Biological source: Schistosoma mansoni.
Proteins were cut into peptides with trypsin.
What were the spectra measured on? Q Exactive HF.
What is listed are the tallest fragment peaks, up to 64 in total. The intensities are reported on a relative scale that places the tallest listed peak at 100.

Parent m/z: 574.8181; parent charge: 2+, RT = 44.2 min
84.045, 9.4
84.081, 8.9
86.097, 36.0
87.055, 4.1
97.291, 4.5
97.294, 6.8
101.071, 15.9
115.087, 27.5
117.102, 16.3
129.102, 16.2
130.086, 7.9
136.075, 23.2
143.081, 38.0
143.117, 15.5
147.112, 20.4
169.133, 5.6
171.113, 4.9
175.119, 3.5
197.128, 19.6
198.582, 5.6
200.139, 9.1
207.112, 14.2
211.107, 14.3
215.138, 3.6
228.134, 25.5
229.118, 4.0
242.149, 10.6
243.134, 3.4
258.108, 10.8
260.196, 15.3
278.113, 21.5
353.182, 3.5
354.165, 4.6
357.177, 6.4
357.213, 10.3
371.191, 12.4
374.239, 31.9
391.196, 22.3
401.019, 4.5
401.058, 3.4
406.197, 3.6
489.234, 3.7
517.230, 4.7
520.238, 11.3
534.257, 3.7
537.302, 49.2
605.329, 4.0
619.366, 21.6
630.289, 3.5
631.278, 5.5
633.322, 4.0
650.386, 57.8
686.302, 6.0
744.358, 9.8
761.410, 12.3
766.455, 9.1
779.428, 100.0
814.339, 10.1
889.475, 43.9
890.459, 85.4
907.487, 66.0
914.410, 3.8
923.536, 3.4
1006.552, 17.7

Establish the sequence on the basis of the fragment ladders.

At charge 2+, a precursor m/z of 574.8181 gives a neutral mass of 1147.622 Da.

y-ion series, C-terminus onward, starting at 19.018 (water plus a proton):
y1 147.112: +128.094 = K
y2 260.196: +113.084 = L/I
y3 374.239: +114.043 = N
y4 537.302: +163.063 = Y
y5 650.386: +113.084 = L/I
y6 779.428: +129.042 = E
y7 907.487: +128.059 = Q
y8 1006.552: +99.065 = V
Beyond the last y ion, up to the whole peptide (MH+): 142.08 = maybe A + A

Reading the b ions from the N-terminus, with a proton (1.007) as the start:
b2 143.081: +142.074 = maybe A + A
b3 242.149: +99.068 = V

Sequence with mass gaps: [142.074 Da]VQELYNLK. Any L could be I.

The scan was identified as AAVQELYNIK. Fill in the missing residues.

142.074 = AA (calculated 142.074)
Whole peptide: calculated 1147.624 Da, measured 1147.622.

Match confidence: near certain, 99%
Fragment ions: 147.112: y1 +K | 260.196: y2 +I | 374.239: y3 +N | 537.302: y4 +Y | 650.386: y5 +L | 779.428: y6 +E | 907.487: y7 +Q | 1006.552: y8 +V | 143.081: b2 +AA | 242.149: b3 +V | 129.102: y1-H2O | 130.086: y1-NH3 | 357.213: y3-NH3 | 889.475: y7-H2O | 890.459: y7-NH3 | 353.182: b4-NH3 | 115.087: a2 | 143.117: internal AV-CO | 171.113: internal AV | 200.139: internal VQ-CO | 215.138: internal EL-CO | 228.134: internal VQ | 243.134: internal EL | 258.108: internal QE | 278.113: internal YN | 357.177: internal VQE | 371.191: internal QEL | 391.196: internal LYN | 406.197: internal ELY | 520.238: internal ELYN | 534.257: internal QELY | 84.045: imm(E-H2O) | 84.081: imm(K-NH3) | 86.097: imm(L/I) | 87.055: imm(N) | 101.071: imm(Q) | 136.075: imm(Y)